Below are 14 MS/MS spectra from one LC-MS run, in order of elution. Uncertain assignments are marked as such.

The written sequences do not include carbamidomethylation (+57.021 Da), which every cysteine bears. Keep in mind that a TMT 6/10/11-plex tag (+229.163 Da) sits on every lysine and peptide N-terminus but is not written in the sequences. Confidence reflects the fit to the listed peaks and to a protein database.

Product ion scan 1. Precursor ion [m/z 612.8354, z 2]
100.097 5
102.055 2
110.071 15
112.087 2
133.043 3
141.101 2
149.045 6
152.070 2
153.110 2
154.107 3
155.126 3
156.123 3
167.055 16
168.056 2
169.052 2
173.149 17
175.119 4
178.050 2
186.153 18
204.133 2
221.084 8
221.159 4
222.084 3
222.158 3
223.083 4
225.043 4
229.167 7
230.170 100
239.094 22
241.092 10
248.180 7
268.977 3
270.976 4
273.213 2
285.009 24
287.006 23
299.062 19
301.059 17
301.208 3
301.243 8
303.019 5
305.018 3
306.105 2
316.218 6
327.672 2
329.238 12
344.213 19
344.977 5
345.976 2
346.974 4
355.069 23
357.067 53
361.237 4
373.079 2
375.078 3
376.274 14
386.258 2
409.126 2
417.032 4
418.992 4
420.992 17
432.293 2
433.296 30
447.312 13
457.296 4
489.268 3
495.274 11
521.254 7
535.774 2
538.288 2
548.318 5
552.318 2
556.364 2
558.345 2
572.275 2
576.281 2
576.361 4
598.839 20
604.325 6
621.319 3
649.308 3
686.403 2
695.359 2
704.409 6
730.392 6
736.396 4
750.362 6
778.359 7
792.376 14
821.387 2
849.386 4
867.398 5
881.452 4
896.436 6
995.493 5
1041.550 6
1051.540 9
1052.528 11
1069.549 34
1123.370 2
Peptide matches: {"VCSTN(deam)GK": 0.55}
Ion assignments: y1+ at 376.274 | y2+ at 433.296 | y3+ at 548.318 | y5+ at 736.396 | y6+ at 896.436 | b1+ at 329.238 | b2+ at 489.268 | b5+ at 792.376 | b6+ at 849.386 | a1+ at 301.243 | precursor-NH3++ at 604.325 | Imm-C(cam) at 133.043 | intact tag at 230.170

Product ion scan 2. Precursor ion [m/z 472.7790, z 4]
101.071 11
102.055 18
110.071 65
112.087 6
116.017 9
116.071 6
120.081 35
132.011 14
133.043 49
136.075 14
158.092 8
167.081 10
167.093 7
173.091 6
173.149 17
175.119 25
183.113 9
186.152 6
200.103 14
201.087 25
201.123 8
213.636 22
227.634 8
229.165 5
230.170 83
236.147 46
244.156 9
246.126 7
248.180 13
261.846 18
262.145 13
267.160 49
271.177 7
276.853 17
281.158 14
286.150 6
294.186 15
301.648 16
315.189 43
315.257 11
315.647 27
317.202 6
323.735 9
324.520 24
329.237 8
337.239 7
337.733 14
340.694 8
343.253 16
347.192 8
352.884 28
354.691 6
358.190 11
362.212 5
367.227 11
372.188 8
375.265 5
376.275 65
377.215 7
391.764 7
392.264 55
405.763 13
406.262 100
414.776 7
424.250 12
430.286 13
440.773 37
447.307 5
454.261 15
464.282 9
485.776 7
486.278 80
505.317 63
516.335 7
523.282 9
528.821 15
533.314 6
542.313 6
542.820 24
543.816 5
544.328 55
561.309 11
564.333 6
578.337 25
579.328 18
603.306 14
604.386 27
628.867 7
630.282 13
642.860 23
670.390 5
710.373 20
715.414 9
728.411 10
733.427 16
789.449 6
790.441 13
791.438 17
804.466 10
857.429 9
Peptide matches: {"KSHCIAEVEK": 0.99}
Intensity explained: 40%
Source protein: Albumin (ALB, P02769)
Ion assignments: y1+ at 376.275 | y2+ at 505.317 | y3+ at 604.386 | y4+ at 733.427 | y5+ at 804.466 | b2++ at 337.733 | b3++ at 406.262 | b3+++ at 271.177 | b4++ at 486.278 | b4+++ at 324.520 | b5++ at 542.820 | b5+++ at 362.212 | b6++ at 578.337 | b7++ at 642.860 | y2-H2O++ at 244.156 | y3-NH3++ at 294.186 | y4-H2O+ at 715.414 | Imm-E at 102.055 | Imm-H at 110.071 | Imm-C(cam) at 133.043 | intact tag at 230.170

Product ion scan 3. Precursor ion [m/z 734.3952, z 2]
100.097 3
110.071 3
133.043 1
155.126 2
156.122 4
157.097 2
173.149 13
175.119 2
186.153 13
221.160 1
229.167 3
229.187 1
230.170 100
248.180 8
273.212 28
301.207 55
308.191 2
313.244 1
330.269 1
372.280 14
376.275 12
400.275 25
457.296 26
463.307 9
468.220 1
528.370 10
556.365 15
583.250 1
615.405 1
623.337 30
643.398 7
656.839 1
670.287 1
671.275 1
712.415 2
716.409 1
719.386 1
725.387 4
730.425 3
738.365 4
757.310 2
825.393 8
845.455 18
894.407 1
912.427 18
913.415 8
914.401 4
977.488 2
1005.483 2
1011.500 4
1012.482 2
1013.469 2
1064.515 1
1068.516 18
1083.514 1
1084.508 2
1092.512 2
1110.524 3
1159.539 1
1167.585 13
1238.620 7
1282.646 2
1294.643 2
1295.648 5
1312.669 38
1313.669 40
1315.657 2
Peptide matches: {"AVGVSSDCSK": 0.75}
Ion assignments: y1+ at 376.275 | y2+ at 463.307 | y3+ at 623.337 | y4+ at 738.365 | y5+ at 825.393 | y6+ at 912.427 | y7+ at 1011.500 | y8+ at 1068.516 | y9+ at 1167.585 | b1+ at 301.207 | b2+ at 400.275 | b3+ at 457.296 | b4+ at 556.365 | b5+ at 643.398 | b6+ at 730.425 | b7+ at 845.455 | b8+ at 1005.483 | b9+ at 1092.512 | b6-H2O+ at 712.415 | a1+ at 273.212 | a2+ at 372.280 | a4+ at 528.370 | a5+ at 615.405 | a8+ at 977.488 | a9+ at 1064.515 | precursor-H2O++ at 725.387 | int(VG) at 157.097 | Imm-C(cam) at 133.043 | intact tag at 230.170

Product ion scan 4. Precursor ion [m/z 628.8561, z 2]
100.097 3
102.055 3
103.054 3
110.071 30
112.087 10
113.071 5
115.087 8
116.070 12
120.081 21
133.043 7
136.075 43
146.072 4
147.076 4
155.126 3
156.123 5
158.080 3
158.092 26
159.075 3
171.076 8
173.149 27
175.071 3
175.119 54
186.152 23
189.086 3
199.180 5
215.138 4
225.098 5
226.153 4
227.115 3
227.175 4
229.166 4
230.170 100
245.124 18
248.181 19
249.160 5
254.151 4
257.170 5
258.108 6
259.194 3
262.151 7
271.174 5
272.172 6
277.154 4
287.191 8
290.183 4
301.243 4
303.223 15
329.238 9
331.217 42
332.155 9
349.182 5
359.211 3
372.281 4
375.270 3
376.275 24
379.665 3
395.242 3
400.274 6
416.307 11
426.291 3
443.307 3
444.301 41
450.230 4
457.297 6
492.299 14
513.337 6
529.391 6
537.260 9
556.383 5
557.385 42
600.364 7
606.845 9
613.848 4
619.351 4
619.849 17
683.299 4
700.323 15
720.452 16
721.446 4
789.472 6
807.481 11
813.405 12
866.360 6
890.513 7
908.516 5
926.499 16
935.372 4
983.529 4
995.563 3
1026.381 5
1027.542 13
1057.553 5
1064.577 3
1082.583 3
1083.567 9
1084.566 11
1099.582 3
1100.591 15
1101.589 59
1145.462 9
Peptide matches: {"TLIYSSTSR": 0.60, "TLIYSTSSR": 0.15}
These differ by one swap of neighbours.
Ion assignments (first sequence): y1+ at 175.119 | y2+ at 262.151 | y4+ at 450.230 | y5+ at 537.260 | y6+ at 700.323 | y7+ at 813.405 | y8+ at 926.499 | b1+ at 331.217 | b2+ at 444.301 | b3+ at 557.385 | b4+ at 720.452 | b5+ at 807.481 | b7+ at 995.563 | b8+ at 1082.583 | y1-NH3+ at 158.092 | y2-NH3+ at 245.124 | y6-NH3+ at 683.299 | b2-H2O+ at 426.291 | b5-H2O+ at 789.472 | b8-H2O+ at 1064.577 | a1+ at 303.223 | a2+ at 416.307 | a3+ at 529.391 | precursor-H2O++ at 619.849 | Imm-R-NH3 at 112.087 | Imm-Y at 136.075 | intact tag at 230.170

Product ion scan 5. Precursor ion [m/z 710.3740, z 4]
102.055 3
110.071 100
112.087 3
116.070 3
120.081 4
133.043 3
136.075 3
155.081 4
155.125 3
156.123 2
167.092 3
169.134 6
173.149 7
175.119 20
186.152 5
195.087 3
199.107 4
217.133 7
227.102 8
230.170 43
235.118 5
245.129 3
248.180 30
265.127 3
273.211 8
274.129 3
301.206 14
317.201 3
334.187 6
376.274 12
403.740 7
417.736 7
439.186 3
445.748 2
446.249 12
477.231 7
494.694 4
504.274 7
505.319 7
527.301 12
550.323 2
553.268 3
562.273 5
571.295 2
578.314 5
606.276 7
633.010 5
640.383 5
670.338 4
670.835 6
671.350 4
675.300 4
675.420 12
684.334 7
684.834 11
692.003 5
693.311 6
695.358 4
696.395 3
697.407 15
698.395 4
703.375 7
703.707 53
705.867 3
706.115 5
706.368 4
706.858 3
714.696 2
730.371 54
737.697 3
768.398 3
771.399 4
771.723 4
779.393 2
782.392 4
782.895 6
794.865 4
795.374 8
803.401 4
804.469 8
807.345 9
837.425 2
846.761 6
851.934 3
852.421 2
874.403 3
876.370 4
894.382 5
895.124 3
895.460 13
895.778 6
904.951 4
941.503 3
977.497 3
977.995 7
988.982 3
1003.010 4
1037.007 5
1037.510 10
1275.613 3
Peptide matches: none found

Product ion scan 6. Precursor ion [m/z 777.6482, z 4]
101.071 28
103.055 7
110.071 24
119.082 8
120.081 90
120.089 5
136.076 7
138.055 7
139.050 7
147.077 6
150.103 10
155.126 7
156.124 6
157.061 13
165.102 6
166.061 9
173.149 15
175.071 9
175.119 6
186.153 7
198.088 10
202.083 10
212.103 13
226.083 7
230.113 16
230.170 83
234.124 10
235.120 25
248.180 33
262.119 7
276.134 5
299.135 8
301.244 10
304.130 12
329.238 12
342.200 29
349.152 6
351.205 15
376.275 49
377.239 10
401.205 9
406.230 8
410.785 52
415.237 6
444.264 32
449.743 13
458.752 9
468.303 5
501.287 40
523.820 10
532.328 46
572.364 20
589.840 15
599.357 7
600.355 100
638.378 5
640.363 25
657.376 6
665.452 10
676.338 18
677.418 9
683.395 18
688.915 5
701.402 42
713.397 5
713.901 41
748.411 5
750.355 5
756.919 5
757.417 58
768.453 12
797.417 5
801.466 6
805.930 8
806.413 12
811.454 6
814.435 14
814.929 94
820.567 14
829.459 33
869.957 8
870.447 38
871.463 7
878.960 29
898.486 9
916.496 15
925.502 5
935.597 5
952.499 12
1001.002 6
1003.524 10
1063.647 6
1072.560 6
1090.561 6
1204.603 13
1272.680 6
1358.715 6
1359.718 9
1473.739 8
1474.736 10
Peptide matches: {"VDGVTQSSSNFQN(deam)SFTDQDSKK": 0.85, "VDGVTQSSSNFQ(deam)NSFTDQDSKK": 0.15}
The site of the modification is ambiguous.
Intensity explained: 70%
Ion assignments (first sequence): y1+ at 376.275 | y3+ at 820.567 | y3++ at 410.785 | y4+ at 935.597 | y4++ at 468.303 | y5+ at 1063.647 | y5++ at 532.328 | y6++ at 589.840 | y7++ at 640.363 | y8++ at 713.901 | y9++ at 757.417 | y10++ at 814.929 | y11++ at 878.960 | y12++ at 952.499 | b1+ at 329.238 | b2+ at 444.264 | b3+ at 501.287 | b4+ at 600.355 | b5+ at 701.402 | b6+ at 829.459 | b7+ at 916.496 | b8+ at 1003.524 | b9+ at 1090.561 | b10+ at 1204.603 | y5-NH3++ at 523.820 | y9-H2O++ at 748.411 | y10-H2O++ at 805.930 | y10-NH3++ at 806.413 | y11-H2O++ at 869.957 | y11-NH3++ at 870.447 | y13-NH3++ at 1001.002 | b5-H2O+ at 683.395 | b6-H2O+ at 811.454 | b7-H2O+ at 898.486 | b9-H2O+ at 1072.560 | a1+ at 301.244 | a6+ at 801.466 | int(SS-CO) at 147.077 | int(SS-H2O) at 157.061 | int(SS) at 175.071 | int(SN) at 202.083 | int(TQ-H2O) at 212.103 | int(TQ) at 230.113 | int(NF-CO) at 234.124 | int(NF) at 262.119 | int(FQ) at 276.134 | int(SNF) at 349.152 | Imm-Q at 101.071 | Imm-F at 120.081 | intact tag at 230.170

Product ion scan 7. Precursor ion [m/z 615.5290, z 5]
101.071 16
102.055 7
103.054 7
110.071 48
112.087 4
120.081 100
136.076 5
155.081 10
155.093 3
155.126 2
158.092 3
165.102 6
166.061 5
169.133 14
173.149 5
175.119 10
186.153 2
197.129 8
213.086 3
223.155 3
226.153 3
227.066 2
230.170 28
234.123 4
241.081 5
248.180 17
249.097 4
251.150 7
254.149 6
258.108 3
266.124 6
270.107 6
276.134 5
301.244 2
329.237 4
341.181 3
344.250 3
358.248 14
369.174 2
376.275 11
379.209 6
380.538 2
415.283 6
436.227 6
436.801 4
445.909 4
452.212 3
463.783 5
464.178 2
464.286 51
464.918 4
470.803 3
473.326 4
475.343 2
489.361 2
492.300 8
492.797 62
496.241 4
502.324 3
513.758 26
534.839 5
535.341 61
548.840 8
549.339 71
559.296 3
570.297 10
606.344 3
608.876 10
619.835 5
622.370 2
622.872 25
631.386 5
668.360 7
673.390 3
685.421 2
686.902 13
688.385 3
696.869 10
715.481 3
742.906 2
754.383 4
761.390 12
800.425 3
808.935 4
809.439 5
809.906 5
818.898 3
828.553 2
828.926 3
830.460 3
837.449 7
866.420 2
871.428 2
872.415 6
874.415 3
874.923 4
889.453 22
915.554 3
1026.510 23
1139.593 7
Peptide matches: {"QKPDGIFQEDGPVIHQEM(ox)IGGFR isolated at M+1": 0.90, "QKPDGIFQEDGPVIH(ox)QEMIGGFR isolated at M+1": 0.05}
The site of the modification is ambiguous.
Intensity explained: 64%
Ion assignments (first sequence): y1+ at 175.119 | y3+ at 379.209 | y4+ at 436.227 | b2+ at 715.481 | b2++ at 358.248 | b4++ at 464.286 | b5++ at 492.797 | b6++ at 549.339 | b7++ at 622.872 | b8++ at 686.902 | b10++ at 808.935 | b11++ at 837.449 | y1-NH3+ at 158.092 | y7-CH4SO+ at 761.390 | y8-CH4SO+ at 889.453 | y9-CH4SO+ at 1026.510 | y10-CH4SO+ at 1139.593 | b9-NH3++ at 742.906 | b10-NH3++ at 800.425 | b11-NH3++ at 828.926 | int(GP) at 155.081 | int(PV-CO) at 169.133 | int(PV) at 197.129 | int(PD) at 213.086 | int(IH-CO) at 223.155 | int(IH) at 251.150 | int(GPV) at 254.149 | int(QE) at 258.108 | int(HQ) at 266.124 | int(PDG) at 270.107 | int(FQ) at 276.134 | int(DGPV) at 369.174 | Imm-Q at 101.071 | Imm-E at 102.055 | Imm-H at 110.071 | Imm-R-NH3 at 112.087 | Imm-F at 120.081 | intact tag at 230.170 | b10++ iso1 at 809.439

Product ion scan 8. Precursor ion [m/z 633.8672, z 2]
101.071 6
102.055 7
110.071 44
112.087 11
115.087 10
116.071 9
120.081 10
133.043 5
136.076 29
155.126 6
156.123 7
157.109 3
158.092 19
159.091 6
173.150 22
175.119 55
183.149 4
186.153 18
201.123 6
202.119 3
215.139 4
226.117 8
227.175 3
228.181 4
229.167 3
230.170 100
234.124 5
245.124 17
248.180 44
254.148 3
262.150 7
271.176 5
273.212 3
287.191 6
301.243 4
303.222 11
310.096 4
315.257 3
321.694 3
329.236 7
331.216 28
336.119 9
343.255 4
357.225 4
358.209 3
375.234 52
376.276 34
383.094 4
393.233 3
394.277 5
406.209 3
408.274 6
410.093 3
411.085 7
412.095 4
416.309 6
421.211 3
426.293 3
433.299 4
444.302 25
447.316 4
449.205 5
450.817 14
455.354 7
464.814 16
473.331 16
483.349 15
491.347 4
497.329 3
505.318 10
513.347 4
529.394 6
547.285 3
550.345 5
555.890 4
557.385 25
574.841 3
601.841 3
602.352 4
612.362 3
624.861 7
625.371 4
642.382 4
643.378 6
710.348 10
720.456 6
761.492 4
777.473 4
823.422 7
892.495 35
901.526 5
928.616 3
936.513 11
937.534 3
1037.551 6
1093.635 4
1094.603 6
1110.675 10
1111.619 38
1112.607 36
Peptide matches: {"TLIYGDLSR": 0.75}
Ion assignments: y1+ at 175.119 | y2+ at 262.150 | y3+ at 375.234 | y5+ at 547.285 | y6+ at 710.348 | y7+ at 823.422 | y8+ at 936.513 | b1+ at 331.216 | b2+ at 444.302 | b3+ at 557.385 | b4+ at 720.456 | b5+ at 777.473 | b6+ at 892.495 | y1-H2O+ at 157.109 | y1-NH3+ at 158.092 | y2-NH3+ at 245.124 | y3-H2O+ at 357.225 | y3-NH3+ at 358.209 | b2-H2O+ at 426.293 | a1+ at 303.222 | a2+ at 416.309 | a3+ at 529.394 | precursor-H2O++ at 624.861 | int(YGD) at 336.119 | int(IYGD) at 449.205 | Imm-R-NH3 at 112.087 | Imm-Y at 136.076 | intact tag at 230.170

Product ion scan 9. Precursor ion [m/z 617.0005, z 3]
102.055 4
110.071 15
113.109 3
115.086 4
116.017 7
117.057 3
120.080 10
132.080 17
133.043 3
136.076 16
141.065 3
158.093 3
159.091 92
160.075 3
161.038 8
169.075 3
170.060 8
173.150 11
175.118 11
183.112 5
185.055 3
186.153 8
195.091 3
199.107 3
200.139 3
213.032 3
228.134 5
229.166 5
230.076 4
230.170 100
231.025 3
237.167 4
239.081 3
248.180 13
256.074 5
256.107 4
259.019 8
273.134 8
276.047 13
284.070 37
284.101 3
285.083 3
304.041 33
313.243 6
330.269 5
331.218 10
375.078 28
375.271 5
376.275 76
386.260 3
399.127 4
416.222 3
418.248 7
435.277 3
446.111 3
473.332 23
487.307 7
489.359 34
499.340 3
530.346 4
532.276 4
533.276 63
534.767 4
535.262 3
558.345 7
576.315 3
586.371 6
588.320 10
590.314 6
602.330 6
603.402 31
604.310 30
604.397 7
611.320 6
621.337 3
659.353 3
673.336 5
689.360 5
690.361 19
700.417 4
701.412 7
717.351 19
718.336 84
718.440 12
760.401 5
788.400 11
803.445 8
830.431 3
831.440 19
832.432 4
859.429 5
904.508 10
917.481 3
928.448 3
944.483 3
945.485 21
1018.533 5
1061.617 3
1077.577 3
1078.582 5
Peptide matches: {"TSDANINWN(deam)NLK": 0.95}
Intensity explained: 44%
Source protein: Serotransferrin (TF, Q29443)
Ion assignments: y1+ at 376.275 | y2+ at 489.359 | y3+ at 603.402 | y5+ at 904.508 | b1+ at 331.218 | b2+ at 418.248 | b3+ at 533.276 | b4+ at 604.310 | b6+ at 831.440 | b7+ at 945.485 | y3-NH3+ at 586.371 | y4-H2O+ at 700.417 | b7-NH3+ at 928.448 | a4+ at 576.315 | a6+ at 803.445 | precursor-NH3+++ at 611.320 | Imm-W at 159.091 | intact tag at 230.170

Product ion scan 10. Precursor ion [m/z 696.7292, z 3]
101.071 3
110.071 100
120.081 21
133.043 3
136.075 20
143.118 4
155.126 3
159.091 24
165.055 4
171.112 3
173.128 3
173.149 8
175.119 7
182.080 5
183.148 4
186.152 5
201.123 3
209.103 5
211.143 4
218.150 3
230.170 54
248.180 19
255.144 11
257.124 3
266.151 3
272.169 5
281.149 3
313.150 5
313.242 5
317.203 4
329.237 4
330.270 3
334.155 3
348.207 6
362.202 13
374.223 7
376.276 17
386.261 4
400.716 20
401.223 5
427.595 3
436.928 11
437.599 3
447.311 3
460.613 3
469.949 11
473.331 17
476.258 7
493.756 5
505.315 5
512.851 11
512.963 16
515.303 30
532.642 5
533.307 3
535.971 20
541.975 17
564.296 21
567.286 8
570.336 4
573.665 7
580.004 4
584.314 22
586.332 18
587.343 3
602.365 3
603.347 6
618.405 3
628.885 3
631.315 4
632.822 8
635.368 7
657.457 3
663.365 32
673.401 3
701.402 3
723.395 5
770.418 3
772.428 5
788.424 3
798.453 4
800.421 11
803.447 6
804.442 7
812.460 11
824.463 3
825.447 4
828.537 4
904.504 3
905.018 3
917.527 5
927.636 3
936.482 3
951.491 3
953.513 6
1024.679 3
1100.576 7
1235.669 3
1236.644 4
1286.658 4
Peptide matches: {"VADAHLDKVESIAVY": 0.99}
Intensity explained: 33%
Ion assignments: y1+ at 182.080 | y2+ at 281.149 | b1+ at 329.237 | b3+ at 515.303 | b4+ at 586.332 | b5+ at 723.395 | b5++ at 362.202 | b7+ at 951.491 | b7++ at 476.258 | b11++ at 812.460 | b13++ at 904.504 | y9-NH3+ at 1235.669 | b11-H2O++ at 803.447 | int(KVES) at 673.401 | int(DKVE) at 701.402 | Imm-H at 110.071 | Imm-Y at 136.075 | intact tag at 230.170

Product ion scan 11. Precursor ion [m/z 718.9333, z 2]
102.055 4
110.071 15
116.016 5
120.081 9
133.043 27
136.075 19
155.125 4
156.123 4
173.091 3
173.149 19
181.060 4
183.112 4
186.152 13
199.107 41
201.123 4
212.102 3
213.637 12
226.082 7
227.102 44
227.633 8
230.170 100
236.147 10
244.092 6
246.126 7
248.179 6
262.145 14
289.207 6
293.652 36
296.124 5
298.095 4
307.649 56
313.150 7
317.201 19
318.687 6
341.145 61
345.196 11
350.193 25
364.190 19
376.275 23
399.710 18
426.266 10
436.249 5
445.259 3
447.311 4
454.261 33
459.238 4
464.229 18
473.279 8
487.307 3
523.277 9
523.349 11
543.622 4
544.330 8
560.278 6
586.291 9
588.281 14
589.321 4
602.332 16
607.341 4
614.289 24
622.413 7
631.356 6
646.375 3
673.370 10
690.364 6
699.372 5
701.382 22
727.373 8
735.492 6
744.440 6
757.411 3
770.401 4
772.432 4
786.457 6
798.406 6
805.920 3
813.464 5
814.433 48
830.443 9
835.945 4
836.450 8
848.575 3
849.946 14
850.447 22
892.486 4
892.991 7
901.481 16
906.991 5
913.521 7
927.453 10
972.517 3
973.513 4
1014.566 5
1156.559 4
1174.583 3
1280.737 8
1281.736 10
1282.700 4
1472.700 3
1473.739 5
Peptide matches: {"DNELLVFK isolated at M+1": 0.85}
Intensity explained: 19%
Source protein: Serum amyloid P-component (APCS, Q3T004)
Ion assignments: y1+ at 376.275 | y2+ at 523.349 | y3+ at 622.413 | y4+ at 735.492 | y5+ at 848.575 | b1+ at 345.196 | b2+ at 459.238 | b3+ at 588.281 | b6+ at 913.521 | a1+ at 317.201 | a3+ at 560.278 | Imm-E at 102.055 | Imm-F at 120.081 | intact tag at 230.170

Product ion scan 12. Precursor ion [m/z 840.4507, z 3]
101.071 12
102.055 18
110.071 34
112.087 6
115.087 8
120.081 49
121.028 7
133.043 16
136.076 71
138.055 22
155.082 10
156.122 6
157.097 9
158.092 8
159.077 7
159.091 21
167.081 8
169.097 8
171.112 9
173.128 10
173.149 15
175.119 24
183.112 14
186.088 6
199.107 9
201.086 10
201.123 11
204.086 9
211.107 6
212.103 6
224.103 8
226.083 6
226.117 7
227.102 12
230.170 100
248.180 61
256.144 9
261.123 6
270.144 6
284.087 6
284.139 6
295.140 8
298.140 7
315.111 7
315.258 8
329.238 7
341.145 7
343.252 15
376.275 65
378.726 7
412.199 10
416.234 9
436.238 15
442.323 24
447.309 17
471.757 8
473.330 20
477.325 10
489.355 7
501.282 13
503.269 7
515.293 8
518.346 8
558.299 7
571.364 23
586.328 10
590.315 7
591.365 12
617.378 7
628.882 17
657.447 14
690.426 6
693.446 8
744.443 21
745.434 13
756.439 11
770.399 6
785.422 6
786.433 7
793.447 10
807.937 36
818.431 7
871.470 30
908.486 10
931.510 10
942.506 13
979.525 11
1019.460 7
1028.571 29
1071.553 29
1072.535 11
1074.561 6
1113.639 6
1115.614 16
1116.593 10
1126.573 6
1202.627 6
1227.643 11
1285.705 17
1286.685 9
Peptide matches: {"IVEGQDAEVGLSPWQVM(ox)LFR": 0.35, "IVEGQDAEVGLSP(ox)WQVMLFR": 0.30, "IVEGQDAEVGLSPW(ox)QVMLFR": 0.15}
The site of the modification is ambiguous.
Ion assignments (first sequence): y1+ at 175.119 | b1+ at 343.252 | b2+ at 442.323 | b3+ at 571.364 | b5+ at 756.439 | b6+ at 871.470 | b7+ at 942.506 | b8+ at 1071.553 | b10+ at 1227.643 | y1-NH3+ at 158.092 | y5-CH4SO+ at 617.378 | y6-CH4SO+ at 745.434 | y7-CH4SO+ at 931.510 | y8-CH4SO+ at 1028.571 | y11-CH4SO+ at 1285.705 | a1+ at 315.258 | Imm-Q at 101.071 | Imm-E at 102.055 | Imm-R-NH3 at 112.087 | Imm-F at 120.081 | Imm-W at 159.091 | intact tag at 230.170

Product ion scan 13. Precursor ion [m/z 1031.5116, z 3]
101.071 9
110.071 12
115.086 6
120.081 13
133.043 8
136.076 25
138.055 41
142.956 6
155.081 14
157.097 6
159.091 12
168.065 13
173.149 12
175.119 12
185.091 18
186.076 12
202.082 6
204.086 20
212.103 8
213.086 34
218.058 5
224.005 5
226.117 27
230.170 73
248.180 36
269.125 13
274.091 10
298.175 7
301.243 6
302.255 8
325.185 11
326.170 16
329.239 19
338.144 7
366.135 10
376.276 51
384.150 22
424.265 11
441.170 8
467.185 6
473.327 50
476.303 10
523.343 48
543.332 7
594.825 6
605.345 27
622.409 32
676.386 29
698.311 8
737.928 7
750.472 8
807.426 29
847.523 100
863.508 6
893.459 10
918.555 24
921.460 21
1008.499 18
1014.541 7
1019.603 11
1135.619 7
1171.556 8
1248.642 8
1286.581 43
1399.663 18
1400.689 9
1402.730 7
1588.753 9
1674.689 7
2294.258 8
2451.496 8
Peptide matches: {"VFEAMNSYDLGCGP(ox)GGGDTAPQVFK isolated at M+1": 0.90}
Intensity explained: 56%
Ion assignments: y1+ at 376.276 | y2+ at 523.343 | y3+ at 622.409 | y4+ at 750.472 | y5+ at 847.523 | y5++ at 424.265 | y6+ at 918.555 | y7+ at 1019.603 | b1+ at 329.239 | b2+ at 476.303 | b3+ at 605.345 | b4+ at 676.386 | b5+ at 807.426 | b6+ at 921.460 | b7+ at 1008.499 | b8+ at 1171.556 | b9+ at 1286.581 | b10+ at 1399.663 | a1+ at 301.243 | int(NS) at 202.082 | int(GC) at 218.058 | int(PQ) at 226.117 | int(PQV) at 325.185 | Imm-Q at 101.071 | Imm-F at 120.081 | Imm-C(cam) at 133.043 | Imm-Y at 136.076 | intact tag at 230.170

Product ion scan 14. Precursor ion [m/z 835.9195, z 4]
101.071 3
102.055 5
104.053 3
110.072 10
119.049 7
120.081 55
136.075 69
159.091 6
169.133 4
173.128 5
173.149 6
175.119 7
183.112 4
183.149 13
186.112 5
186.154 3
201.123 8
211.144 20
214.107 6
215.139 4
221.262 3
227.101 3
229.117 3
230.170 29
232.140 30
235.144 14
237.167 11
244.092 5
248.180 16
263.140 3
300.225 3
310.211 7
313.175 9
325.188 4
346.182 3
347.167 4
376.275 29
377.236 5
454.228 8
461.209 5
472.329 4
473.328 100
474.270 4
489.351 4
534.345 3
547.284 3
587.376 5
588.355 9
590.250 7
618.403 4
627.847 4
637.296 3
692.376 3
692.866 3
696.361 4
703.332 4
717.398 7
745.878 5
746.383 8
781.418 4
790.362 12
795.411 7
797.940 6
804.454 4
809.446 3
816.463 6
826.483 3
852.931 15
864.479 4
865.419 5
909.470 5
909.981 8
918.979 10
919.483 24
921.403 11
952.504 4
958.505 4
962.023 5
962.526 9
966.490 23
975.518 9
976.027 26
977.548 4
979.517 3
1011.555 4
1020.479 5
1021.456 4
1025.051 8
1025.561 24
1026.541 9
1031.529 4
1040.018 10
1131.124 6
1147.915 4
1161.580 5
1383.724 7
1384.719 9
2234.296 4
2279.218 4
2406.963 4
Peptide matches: {"FPLYNLGFGHDVDLNFLEVMSLENN(deam)GR": 0.95}
Intensity explained: 37%
Source protein: Inter-alpha-trypsin inhibitor heavy chain H1 (ITIH1, Q0VCM5)
Ion assignments: y1+ at 175.119 | y2+ at 232.140 | y3+ at 347.167 | y4+ at 461.209 | y5+ at 590.250 | y6+ at 703.332 | y7+ at 790.362 | y8+ at 921.403 | y9+ at 1020.479 | b1+ at 377.236 | b3+ at 587.376 | b5+ at 864.479 | b6+ at 977.548 | b11++ at 745.878 | b12++ at 795.411 | b13++ at 852.931 | b14++ at 909.470 | b15++ at 966.490 | b16++ at 1040.018 | b16-NH3++ at 1031.529 | Imm-E at 102.055 | Imm-M at 104.053 | Imm-H at 110.072 | Imm-F at 120.081 | Imm-Y at 136.075 | intact tag at 230.170 | b11++ iso1 at 746.383

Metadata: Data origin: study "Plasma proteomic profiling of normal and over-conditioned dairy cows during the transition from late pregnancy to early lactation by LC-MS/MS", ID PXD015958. The sample under study is from Bos taurus. Sample conditions: strain: Holstein; material: blood plasma. For digestion, trypsin was used. Instrument of acquisition: Q Exactive Plus.